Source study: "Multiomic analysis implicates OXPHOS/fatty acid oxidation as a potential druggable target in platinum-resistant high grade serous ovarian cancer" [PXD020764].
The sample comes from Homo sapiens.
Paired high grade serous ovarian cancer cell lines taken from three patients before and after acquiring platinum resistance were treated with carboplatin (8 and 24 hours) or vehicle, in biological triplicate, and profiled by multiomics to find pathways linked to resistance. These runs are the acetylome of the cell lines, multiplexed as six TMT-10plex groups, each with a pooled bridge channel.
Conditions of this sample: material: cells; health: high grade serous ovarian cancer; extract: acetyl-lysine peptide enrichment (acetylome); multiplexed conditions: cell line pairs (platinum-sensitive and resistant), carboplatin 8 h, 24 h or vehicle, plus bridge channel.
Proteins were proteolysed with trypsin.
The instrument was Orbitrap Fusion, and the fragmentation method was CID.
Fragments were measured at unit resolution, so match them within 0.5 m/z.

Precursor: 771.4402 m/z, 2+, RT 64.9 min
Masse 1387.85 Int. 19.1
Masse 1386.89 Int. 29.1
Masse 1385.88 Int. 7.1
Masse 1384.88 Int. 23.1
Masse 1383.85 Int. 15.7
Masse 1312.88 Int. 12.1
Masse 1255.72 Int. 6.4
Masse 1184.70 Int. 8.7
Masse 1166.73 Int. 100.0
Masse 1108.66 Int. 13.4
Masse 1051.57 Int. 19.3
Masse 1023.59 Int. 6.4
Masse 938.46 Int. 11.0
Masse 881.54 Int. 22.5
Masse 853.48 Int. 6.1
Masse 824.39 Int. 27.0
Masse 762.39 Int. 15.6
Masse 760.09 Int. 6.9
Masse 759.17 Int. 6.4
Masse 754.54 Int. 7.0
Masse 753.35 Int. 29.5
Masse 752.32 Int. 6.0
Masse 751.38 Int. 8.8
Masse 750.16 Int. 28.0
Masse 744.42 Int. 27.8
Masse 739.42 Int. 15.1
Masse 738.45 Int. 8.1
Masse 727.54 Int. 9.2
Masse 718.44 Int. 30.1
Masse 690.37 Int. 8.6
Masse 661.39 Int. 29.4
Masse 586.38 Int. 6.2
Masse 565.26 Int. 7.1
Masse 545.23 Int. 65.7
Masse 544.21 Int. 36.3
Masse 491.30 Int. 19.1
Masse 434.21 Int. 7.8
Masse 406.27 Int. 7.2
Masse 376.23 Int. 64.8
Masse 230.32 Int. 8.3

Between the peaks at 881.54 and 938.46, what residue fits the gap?
The residue mass of glycine (G) is 57.02, which matches the gap of 56.92.

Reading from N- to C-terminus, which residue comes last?
It is lysine (K).

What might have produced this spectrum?
[+229.1629]-GFGGK[+42.0106]YGIDK[+229.1629]
Conf.: very strong, 99%
Competing matches: none in contention

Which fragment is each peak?
* 1166.73 = b9+
* 376.23 = y1+
* 718.44 = b5+
* 661.39 = y4+
* 824.39 = y5+
* 881.54 = b6+
* 1051.57 = y7+ or b8+
* 491.30 = b3+ or y2+
* 762.39 = precursor-H2O++
* 1108.66 = y8+
* 938.46 = b7+
* 690.37 = a5+
* 434.21 = b2+
* 406.27 = a2+
* 1023.59 = a8+
* 1255.72 = y9+
* 586.38 = y3-H2O+
* 853.48 = a6+

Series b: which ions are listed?
b2, b5, b6, b7 and b9.

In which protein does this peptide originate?
Src substrate cortactin (CTTN, Q14247), residues 194 to 203.

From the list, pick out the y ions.
y1, y4, y5, y8 and y9.